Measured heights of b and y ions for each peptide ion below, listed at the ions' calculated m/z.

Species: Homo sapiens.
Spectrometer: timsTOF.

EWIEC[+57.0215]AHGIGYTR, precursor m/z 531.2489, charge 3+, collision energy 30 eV
1. 316.129   274 (b(2))
2. 402.212   999 (y(7)++)
3. 437.730   406 (y(8)++)
4. 439.230   31 (y(3))
5. 496.251   278 (y(4))
6. 517.745   531 (y(9)++)
7. 582.267   264 (y(10)++)
8. 609.336   191 (y(5))
9. 638.809   524 (y(11)++)
10. 666.357   437 (y(6))
11. 731.848   236 (y(12)++)
12. 803.416   475 (y(7))
13. 874.453   139 (y(8))
14. 1034.484   156 (y(9))

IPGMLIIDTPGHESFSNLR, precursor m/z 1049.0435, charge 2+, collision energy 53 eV
1. 268.166   291 (b(3))
2. 399.206   359 (b(4))
3. 402.246   370 (y(3))
4. 489.278   219 (y(4))
5. 512.290   755 (b(5))
6. 625.374   999 (b(6))
7. 636.346   229 (y(5))
8. 723.378   270 (y(6))
9. 738.458   427 (b(7))
10. 852.421   260 (y(7))
11. 853.485   234 (b(8))
12. 954.533   312 (b(9))
13. 989.480   270 (y(8))
14. 1046.501   276 (y(9))
15. 1108.607   354 (b(11))
16. 1143.554   572 (y(10))
17. 1244.602   255 (y(11))
18. 1359.629   432 (y(12))
19. 1472.713   47 (y(13))
20. 1585.797   208 (y(14))

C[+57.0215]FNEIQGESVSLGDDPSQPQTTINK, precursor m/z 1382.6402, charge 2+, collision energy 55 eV
1. 308.106   483 (b(2))
2. 475.287   161 (y(4))
3. 551.192   770 (b(4))
4. 664.276   999 (b(5))
5. 792.334   652 (b(6))
6. 801.446   601 (y(7))
7. 849.356   491 (b(7))
8. 929.505   305 (y(8))
9. 978.399   390 (b(8))
10. 1016.537   390 (y(9))
11. 1113.590   754 (y(10))
12. 1164.499   339 (b(10))
13. 1251.531   76 (b(11))
14. 1364.615   533 (b(12))
15. 1400.665   203 (y(13))

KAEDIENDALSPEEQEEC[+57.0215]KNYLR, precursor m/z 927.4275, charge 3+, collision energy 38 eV
1. 444.209   261 (b(4))
2. 557.293   318 (b(5))
3. 565.309   556 (y(4))
4. 684.814   908 (y(10)++)
5. 686.336   590 (b(6))
6. 693.404   760 (y(5))
7. 797.862   693 (y(12)++)
8. 841.378   647 (y(13)++)
9. 897.920   931 (y(14)++)
10. 915.405   613 (b(8))
11. 933.439   693 (y(15)++)
12. 982.477   261 (y(7))
13. 986.443   726 (b(9))
14. 1099.527   238 (b(10))
15. 1112.495   760 (y(18)++)
16. 1186.559   590 (b(11))
17. 1247.040   999 (b(21)++)
18. 1368.621   477 (y(10))

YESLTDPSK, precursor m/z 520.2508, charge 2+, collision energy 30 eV
1. 234.145   91 (y(2))
2. 293.113   128 (b(2))
3. 331.198   811 (y(3))
4. 380.145   227 (b(3))
5. 446.225   148 (y(4))
6. 493.229   75 (b(4))
7. 547.272   121 (y(5))
8. 594.277   114 (b(5))
9. 660.356   336 (y(6))
10. 709.304   64 (b(6))
11. 747.388   999 (y(7))
12. 876.431   396 (y(8))